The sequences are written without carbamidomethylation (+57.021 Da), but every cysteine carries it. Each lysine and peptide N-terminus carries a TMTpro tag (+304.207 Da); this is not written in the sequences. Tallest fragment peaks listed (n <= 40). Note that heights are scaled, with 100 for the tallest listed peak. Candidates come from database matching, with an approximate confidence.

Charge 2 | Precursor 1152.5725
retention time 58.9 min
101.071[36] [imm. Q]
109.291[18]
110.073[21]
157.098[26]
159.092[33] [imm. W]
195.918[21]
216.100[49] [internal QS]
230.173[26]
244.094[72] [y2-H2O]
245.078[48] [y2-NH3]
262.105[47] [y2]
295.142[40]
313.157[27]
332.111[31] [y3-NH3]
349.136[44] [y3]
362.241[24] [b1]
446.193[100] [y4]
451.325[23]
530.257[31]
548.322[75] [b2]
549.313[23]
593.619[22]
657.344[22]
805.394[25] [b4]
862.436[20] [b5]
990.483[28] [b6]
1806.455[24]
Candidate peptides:
- GWPCGQSLQQLWLPSQD (fairly high, 90%)
Mods: only the fixed ones | Molecular formula: C97[13C]7H155N25[15N]2O30S | Precursor mass error: -1.1 ppm | Protein match: POU domain, class 6, transcription factor 1 (Pou6f1, H3BKJ6)

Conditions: Organism(s): Mus musculus. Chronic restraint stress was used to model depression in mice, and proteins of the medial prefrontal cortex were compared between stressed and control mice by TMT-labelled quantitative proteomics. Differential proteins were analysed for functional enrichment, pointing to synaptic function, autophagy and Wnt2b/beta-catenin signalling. The digestion used trypsin. Spectra from Orbitrap Fusion Lumos.